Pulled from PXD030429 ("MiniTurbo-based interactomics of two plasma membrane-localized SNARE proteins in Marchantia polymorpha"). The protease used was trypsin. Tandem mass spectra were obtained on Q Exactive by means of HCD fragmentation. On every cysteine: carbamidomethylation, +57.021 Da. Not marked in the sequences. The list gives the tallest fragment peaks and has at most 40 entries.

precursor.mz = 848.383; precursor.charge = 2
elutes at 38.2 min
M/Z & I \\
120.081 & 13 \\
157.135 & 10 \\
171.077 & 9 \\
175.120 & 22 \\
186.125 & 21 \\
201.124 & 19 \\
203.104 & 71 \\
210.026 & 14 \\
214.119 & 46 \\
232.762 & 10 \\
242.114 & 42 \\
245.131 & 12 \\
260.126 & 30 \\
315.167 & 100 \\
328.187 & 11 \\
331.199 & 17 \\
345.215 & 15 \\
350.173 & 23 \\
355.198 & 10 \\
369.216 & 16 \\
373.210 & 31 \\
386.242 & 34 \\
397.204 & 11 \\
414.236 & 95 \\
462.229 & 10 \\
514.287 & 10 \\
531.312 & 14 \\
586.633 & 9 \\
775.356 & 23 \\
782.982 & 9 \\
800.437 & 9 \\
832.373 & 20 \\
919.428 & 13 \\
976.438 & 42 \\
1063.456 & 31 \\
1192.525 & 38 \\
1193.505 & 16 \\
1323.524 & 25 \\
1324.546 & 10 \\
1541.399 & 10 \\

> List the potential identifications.
STALMESGSGPSETADR
Match probability: 90%

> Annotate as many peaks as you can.
y1 = 175.120, y4 = 462.229, y7 = 775.356, y8 = 832.373, y9 = 919.428, y10 = 976.438, y11 = 1063.456, y12 = 1192.525, y13 = 1323.524, b3 = 260.126, b4 = 373.210, b2-H2O = 171.077, b3-H2O = 242.114, b4-H2O = 355.198, a4 = 345.215

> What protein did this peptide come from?
Uncharacterized protein (Mp_5g06580, A0AAF6BFM4), residues 6689 to 6705 (shared; other genes: 1).